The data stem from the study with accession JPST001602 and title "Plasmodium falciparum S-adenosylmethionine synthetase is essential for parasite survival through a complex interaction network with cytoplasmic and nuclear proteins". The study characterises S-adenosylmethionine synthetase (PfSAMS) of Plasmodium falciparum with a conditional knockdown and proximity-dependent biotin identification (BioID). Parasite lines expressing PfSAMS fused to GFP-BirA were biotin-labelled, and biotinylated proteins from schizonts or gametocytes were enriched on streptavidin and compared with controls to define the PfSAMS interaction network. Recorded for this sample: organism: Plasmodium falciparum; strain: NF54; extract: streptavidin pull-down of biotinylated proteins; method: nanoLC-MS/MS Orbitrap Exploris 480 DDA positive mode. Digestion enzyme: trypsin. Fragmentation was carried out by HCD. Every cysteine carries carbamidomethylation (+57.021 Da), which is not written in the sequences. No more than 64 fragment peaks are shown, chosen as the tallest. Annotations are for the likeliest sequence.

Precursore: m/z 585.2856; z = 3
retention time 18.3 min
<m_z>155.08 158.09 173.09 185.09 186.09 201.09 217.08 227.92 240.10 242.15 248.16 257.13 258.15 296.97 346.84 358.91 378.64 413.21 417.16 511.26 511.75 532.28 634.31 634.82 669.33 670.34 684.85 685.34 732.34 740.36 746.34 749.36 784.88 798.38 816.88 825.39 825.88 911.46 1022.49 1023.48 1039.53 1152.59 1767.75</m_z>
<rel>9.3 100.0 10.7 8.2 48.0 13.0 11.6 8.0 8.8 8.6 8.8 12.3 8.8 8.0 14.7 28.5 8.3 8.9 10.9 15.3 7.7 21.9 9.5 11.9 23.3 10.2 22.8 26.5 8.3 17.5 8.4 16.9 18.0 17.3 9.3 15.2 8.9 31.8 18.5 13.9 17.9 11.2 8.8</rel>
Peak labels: 158.09 is a2; 186.09 is b2; 911.46 is y7; 685.34 is y11²⁺ 13C; 669.33 is y5; 684.85 is y11²⁺; 532.28 is y4; 1022.49 is y8-NH3; 784.88 is y13²⁺; 1039.53 is y8; 740.36 is y12-H2O²⁺; 798.38 is y6; 749.36 is y12²⁺; 511.26 is y8-H2O²⁺; 201.09 is AE internal; 257.13 is b3; 634.82 is y10²⁺ 13C; 217.08 is TD internal; 1152.59 is y9; 417.16 is AETD internal; 173.09 is AE-CO internal; 634.31 is y10²⁺; 240.10 is b3-NH3; 258.15 is y2-NH3; 242.15 is IQ internal; 511.75 is y8-NH3²⁺
Call: NAAETDIQLEHEQQK
Confidence in the match: 0.99
Chemical formula: C72H116N22O29 | Precursor error: +4.1 ppm | Bonds covered: 10 of 14